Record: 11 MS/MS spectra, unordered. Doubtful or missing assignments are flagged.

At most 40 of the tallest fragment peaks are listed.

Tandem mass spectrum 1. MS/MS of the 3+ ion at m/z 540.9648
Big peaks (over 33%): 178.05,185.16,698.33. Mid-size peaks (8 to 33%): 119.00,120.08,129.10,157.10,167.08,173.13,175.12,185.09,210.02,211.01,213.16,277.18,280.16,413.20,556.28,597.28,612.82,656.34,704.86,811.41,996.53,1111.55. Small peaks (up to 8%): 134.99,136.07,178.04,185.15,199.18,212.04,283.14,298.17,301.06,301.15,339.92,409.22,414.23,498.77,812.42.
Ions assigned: y1 +R = 175.12, y3 +SF = 409.22, y5 +GM = 597.28, y6 +T = 698.33, y7 +L = 811.41, y9 +GK = 996.53, y9++ = 498.77, y10 +N[+0.9840] = 1111.55, y10++ = 556.28, y11++ +L = 612.82, y12++ +S = 656.34, y13++ +P = 704.86, b2 +VL = 213.16, a2 = 185.16, PS-CO internal = 157.10, PS-H2O internal = 167.08, PS internal = 185.09, LPS-H2O internal = 280.16, LPS internal = 298.17, N[+0.9840]GK internal = 301.15, PSLN[+0.9840] internal = 413.20, LN[+0.9840]GK internal = 414.23, F immonium = 120.08
Sequence: VLPSLN[+0.9840]GKLTGMSFR
Confidence in the match: 0.99
Competing matches: nothing close

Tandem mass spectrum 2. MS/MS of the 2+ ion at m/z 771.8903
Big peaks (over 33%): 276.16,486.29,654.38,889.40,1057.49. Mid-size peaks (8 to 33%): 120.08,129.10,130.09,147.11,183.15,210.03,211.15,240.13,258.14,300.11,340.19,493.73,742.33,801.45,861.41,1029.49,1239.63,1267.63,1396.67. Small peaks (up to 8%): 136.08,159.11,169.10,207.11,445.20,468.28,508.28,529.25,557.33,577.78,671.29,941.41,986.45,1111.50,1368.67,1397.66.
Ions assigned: y1 +K = 147.11, y2 +E = 276.16, y4 +PI = 486.29, y5 +A = 557.33, y6 +P = 654.38, y7 +F = 801.45, b2 +C[+39.9949]R = 300.11, b6 = 671.29, b7 +A = 742.33, b8 +F = 889.40, b8++ = 445.20, b9 +P = 986.45, b9++ = 493.73, b10 +A = 1057.49, b10++ = 529.25, b11++ +P = 577.78, b12 +I = 1267.63, b13 +E = 1396.67, y1-H2O = 129.10, y1-NH3 = 130.09, y2-H2O = 258.14, y4-H2O = 468.28, a10 = 1029.49, a12 = 1239.63, a13 = 1368.67, PA internal = 169.10, PI-CO internal = 183.15, PI internal = 211.15, PIE internal = 340.19, PAPIE internal = 508.28, F immonium = 120.08
Sequence: C[+39.9949]RVNSAAFPAPIEK
Confidence in the match: 0.75
Competing matches: nothing close

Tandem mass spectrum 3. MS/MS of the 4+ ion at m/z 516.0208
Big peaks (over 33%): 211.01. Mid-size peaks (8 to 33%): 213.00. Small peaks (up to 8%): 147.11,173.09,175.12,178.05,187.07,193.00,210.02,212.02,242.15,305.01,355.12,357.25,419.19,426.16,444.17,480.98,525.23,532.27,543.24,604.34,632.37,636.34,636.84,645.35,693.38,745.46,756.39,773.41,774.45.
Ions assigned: y1 +K = 147.11, y3 +PL = 357.25, y12++ = 636.34, b2 +EG = 187.07, b5 +ADA = 444.17, b6 +V = 543.24, b4-H2O = 355.12, b5-H2O = 426.16, b6-H2O = 525.23, y12++ isotope = 636.84
Sequence: EGADAVMLSGETAHGKFPLK with an M+3 precursor
Confidence in the match: 0.90
Competing matches: nothing close

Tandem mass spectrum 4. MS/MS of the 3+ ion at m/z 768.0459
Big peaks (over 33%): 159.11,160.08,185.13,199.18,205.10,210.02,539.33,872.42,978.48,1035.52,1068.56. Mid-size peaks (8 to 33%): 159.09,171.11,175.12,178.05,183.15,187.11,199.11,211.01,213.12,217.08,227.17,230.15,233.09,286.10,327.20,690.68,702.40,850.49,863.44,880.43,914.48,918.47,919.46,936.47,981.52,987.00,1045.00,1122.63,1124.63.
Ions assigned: y1 +R = 175.12, y5 = 539.33, y6 +Y = 702.40, y8 +SE = 918.47, y15++ = 872.42, y16++ +K = 936.47, y17++ +T = 987.00, y18++ +P = 1035.52, y18+++ = 690.68, b2 +MT = 233.09, y17-NH3++ = 978.48, a2 = 205.10, PTK internal = 327.20
Sequence: MTPTKPMVVETFSEYPPLGR + a sodium ion in place of a proton (+21.982 Da) (site open)
Confidence in the match: 0.40
Competing matches: nothing close

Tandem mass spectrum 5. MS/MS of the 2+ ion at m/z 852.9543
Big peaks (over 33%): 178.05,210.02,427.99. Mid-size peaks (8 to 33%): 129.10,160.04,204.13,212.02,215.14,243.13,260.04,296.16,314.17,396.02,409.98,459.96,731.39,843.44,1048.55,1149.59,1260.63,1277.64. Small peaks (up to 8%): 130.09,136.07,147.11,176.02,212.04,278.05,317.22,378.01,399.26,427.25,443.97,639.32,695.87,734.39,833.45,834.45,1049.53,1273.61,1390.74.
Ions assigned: y1 +K = 147.11, y2 +G = 204.13, y3 +L = 317.22, y6 +C[+57.0215]KE = 734.39, y7 +V = 833.45, y9 +SQ = 1048.55, y10 +T = 1149.59, y11 +Q = 1277.64, y11++ = 639.32, y12 +L = 1390.74, y12++ = 695.87, y13++ +A = 731.39, b2 +EL = 243.13, b3 +A = 314.17, b4 +L = 427.25, y1-H2O = 129.10, y1-NH3 = 130.09, y11-NH3 = 1260.63, b3-H2O = 296.16, a2 = 215.14, a4 = 399.26, precursor-H2O++ = 843.44
Sequence: ELALQTSQVC[+57.0215]KELGK with an M+1 precursor
Confidence in the match: 0.99
Competing matches: nothing close

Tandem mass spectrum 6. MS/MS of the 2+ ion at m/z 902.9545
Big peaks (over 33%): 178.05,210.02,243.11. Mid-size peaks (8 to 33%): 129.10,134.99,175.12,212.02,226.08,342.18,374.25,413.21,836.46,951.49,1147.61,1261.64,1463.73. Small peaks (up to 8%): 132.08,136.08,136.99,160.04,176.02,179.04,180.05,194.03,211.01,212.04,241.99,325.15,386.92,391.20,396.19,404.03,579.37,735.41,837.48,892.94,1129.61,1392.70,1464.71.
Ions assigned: y1 +R = 175.12, y3 +AK = 374.25, y6 +VFD = 735.41, y7 +T = 836.46, y8 +N[+0.9840] = 951.49, y10 +PV = 1147.61, y11 +N = 1261.64, y12 +M = 1392.70, y13 +A = 1463.73, b2 +NQ = 243.11, b3 +V = 342.18, b4 +A = 413.21, y10-H2O = 1129.61, b2-NH3 = 226.08, b3-NH3 = 325.15, b4-NH3 = 396.19
Sequence: NQVAMNPVN[+0.9840]TVFDAKR
Confidence in the match: 0.99
Competing matches: nothing close

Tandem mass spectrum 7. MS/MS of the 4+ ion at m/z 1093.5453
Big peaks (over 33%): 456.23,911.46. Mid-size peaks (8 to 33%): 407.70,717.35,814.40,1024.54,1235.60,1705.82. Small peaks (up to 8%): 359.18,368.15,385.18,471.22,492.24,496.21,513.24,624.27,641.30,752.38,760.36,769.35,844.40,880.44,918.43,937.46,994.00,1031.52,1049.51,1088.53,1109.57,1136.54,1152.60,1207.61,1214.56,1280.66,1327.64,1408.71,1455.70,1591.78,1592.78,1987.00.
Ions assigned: y4 = 492.24, y6 +PQ = 717.35, y6++ = 359.18, y7 +P = 814.40, y7++ = 407.70, y8 +P = 911.46, y8++ = 456.23, y9 +L = 1024.54, y10 +Q = 1152.60, y11 +Q = 1280.66, y12 +Q = 1408.71, b8 = 918.43, b9 +L = 1031.52, b10 +G = 1088.53, b11 +F = 1235.60, b15 = 1591.78, b16 +N = 1705.82, b18++ +PA = 937.46, b19 +I = 1987.00, b19++ = 994.00, b16-H2O++ = 844.40, b20-NH3++ = 1049.51, a11 = 1207.61, QQQ internal = 385.18, PGTTN internal = 471.22, QQQQ internal = 513.24, b15 isotope = 1592.78
Sequence: VSPEDAYRLGFPGTTNPAIQSM[+15.9949]VQQQQQQQLPPPQSETR with an M+3 precursor
Confidence in the match: 0.85
Competing matches: nothing close

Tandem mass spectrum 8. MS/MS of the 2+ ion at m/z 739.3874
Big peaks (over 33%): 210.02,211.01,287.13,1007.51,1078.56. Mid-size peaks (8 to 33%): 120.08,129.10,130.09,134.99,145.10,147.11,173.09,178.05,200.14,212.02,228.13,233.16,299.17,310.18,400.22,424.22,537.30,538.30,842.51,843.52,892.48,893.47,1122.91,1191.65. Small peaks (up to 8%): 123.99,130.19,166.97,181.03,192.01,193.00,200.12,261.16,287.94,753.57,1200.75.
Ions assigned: y1 +K = 147.11, y2 +Y = 310.18, y3 +N = 424.22, y4 +I = 537.30, y7 +N[+0.9840]QI = 893.47, y8 +N = 1007.51, y9 +A = 1078.56, y10 +L = 1191.65, b2 +TA = 173.09, b3 +N = 287.13, b4 +L = 400.22, y1-H2O = 129.10, y1-NH3 = 130.09, a2 = 145.10, NL-CO internal = 200.14, NL internal = 228.13, ANL internal = 299.17
Sequence: TANLANN[+0.9840]QIINYK
Confidence in the match: 0.55
Competing matches: TANLAN[+0.9840]NQIINYK (prob. 0.35); TANLANNQ[+0.9840]IINYK (prob. 0.05)
Positional isomers that this scan does not fully resolve.

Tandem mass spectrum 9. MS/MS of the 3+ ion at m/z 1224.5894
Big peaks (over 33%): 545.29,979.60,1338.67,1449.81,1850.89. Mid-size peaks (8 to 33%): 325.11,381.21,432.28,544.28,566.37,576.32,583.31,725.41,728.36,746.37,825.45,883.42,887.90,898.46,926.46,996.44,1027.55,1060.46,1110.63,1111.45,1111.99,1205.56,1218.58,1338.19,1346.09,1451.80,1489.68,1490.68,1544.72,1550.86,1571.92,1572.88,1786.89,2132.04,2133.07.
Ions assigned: y4 = 432.28, y9 = 979.60, y10 +M = 1110.63, y13 +PEL = 1449.81, y13++ = 725.41, y14 +T = 1550.86, b5 = 583.31, b9 = 883.42, b12 +QGH = 1205.56, b17++ = 887.90, b20++ +TDE = 1060.46, b25++ = 1346.09
Sequence: KPEDIGAGDQGHMFGYATDETPELMPLTHVLATK with an M+2 precursor
Confidence in the match: 0.85
Competing matches: nothing close

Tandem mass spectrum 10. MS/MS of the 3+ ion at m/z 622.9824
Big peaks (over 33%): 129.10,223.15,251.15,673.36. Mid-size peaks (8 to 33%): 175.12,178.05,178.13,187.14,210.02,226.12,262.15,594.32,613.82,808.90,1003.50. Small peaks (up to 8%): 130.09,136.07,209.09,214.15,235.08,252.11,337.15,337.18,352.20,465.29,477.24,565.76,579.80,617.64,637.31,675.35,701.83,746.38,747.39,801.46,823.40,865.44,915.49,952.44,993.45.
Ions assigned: y1 +R = 175.12, y2 +S = 262.15, y4 +TN = 477.24, y6 +PV = 673.36, y6++ = 337.18, y7 +K = 801.46, y8 +N = 915.49, y10++ +NE = 579.80, y11++ +N[+0.9840] = 637.31, y12++ +E = 701.83, y14++ +TL = 808.90, y15++ +I = 865.44, b2 +HI = 251.15, b3 +T = 352.20, b4 +L = 465.29, b5 +E = 594.32, b7 +N[+0.9840]N = 823.40, b8 +E = 952.44, b13++ = 746.38, a2 = 223.15
Sequence: HITLEN[+0.9840]NENKPVTNSR
Confidence in the match: 0.85
Competing matches: HITLENN[+0.9840]ENKPVTNSR (prob. 0.15)
Positional isomers that this scan does not fully resolve.

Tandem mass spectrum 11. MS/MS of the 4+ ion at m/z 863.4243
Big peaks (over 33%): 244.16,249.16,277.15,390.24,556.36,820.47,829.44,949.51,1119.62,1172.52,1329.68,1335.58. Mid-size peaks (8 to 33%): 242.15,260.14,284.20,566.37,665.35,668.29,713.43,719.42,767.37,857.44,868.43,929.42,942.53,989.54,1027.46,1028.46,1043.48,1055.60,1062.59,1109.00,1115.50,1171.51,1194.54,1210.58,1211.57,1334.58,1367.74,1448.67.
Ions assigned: y5 = 556.36, y6 +Y = 719.42, y7 +T = 820.47, y8 +E = 949.51, y9 +L = 1062.59, y10 +G = 1119.62, b2 +MK = 260.14, b16++ = 929.42, b18++ +ID = 1043.48, b19++ +M = 1109.00, b9-NH3 = 1028.46, AIV internal = 284.20
Sequence: MKNNAIVC[+57.0215]NIGHFDNEIDMLGLETYPGVKR with an M+2 precursor
Confidence in the match: 0.90
Competing matches: nothing close

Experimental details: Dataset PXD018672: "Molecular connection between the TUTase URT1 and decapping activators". Origin (species): Arabidopsis thaliana. Arabidopsis plants expressing tagged URT1 or a mutant form (m1URT1) were used for immunoprecipitation with formaldehyde crosslinking, followed by LC-MS/MS to find URT1 interacting proteins. Tagged-URT1 pull-downs were compared with control pull-downs from Col-0 or GFP-only plants. Digestion protease: trypsin.